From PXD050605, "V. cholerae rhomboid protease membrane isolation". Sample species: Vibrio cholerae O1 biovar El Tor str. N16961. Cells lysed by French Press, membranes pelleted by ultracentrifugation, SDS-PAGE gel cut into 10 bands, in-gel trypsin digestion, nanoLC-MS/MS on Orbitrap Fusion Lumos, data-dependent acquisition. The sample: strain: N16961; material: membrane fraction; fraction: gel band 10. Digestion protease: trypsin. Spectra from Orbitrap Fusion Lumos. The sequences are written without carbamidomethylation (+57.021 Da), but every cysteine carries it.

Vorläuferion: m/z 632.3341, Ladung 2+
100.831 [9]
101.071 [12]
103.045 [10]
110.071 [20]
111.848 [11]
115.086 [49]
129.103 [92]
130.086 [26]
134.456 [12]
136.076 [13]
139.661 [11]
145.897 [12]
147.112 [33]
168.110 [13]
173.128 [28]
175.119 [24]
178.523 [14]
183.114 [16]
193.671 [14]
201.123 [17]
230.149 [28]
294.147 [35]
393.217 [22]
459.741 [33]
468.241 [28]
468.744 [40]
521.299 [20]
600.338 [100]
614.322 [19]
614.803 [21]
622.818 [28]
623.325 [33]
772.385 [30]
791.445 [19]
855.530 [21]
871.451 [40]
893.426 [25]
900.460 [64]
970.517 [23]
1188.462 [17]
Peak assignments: 147.112 -> y1 +K, 294.147 -> y2 +M(+15.99), 393.217 -> y3 +V, 791.445 -> y7, 772.385 -> b8, 871.451 -> b9 +V, 970.517 -> b10 +V, 129.103 -> y1-H2O, 130.086 -> y1-NH3, 230.149 -> y2-CH4SO, 855.530 -> y8-CH4SO, 600.338 -> prec-CH4SO++, 623.325 -> prec-H2O++
Plausible peptides:
#1 ASGEKDALVVM(+15.99)K (90%)
Formula: C53H94N14O19S | Calculated monoisotopic mass: 1262.6540 Da | Mass error: -0.3 ppm | Intensity explained: 46% | Bonds covered: 5 of 11 | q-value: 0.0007 | Organism: Vibrio cholerae | Order taken from the database: A1-K5, D6-L8